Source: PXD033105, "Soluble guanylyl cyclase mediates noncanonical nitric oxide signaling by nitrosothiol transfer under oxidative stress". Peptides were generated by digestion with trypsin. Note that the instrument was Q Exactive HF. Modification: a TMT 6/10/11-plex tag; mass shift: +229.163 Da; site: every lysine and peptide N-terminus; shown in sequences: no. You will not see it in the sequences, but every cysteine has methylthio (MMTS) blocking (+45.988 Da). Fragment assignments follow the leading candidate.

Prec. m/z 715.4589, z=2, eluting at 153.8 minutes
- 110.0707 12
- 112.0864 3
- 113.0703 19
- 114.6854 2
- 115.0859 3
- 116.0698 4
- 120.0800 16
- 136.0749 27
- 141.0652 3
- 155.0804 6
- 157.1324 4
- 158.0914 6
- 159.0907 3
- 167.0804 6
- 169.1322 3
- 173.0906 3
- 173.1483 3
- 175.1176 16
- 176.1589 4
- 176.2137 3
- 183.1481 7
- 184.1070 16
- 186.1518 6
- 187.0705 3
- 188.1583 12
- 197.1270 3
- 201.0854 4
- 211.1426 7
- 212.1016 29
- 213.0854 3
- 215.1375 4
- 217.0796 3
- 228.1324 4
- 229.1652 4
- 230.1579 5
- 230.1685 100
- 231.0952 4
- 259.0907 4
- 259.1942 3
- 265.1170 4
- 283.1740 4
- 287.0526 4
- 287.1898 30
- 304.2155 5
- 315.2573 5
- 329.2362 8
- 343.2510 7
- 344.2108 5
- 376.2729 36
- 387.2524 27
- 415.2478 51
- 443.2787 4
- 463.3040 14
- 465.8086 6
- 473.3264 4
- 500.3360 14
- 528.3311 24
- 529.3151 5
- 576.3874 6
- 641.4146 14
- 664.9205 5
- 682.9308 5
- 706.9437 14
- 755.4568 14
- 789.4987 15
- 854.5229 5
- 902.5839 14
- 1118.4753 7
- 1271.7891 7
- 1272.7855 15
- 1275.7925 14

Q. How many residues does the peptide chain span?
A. Number of residues: 9.

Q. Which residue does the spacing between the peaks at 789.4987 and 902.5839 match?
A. Between the peaks lies a gap of 113.0852, matching leucine or isoleucine (L/I), for which the residue mass is 113.0841.

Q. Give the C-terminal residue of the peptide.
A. K = lysine.

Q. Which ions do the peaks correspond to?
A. y1 = 376.2729; y2 = 463.3040; y3 = 576.3874; y5 = 789.4987; y6 = 902.5839; b1 = 287.1898; b2 = 415.2478; b3 = 528.3311; b4 = 641.4146; b5 = 755.4568; b6 = 854.5229; y6-17^2 = 443.2787; a1 = 259.1942; a2 = 387.2524; a3 = 500.3360; precursor-17^2 = 706.9437; tag ion = 230.1685

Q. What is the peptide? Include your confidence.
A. GQIINVLSK
Conf.: 0.99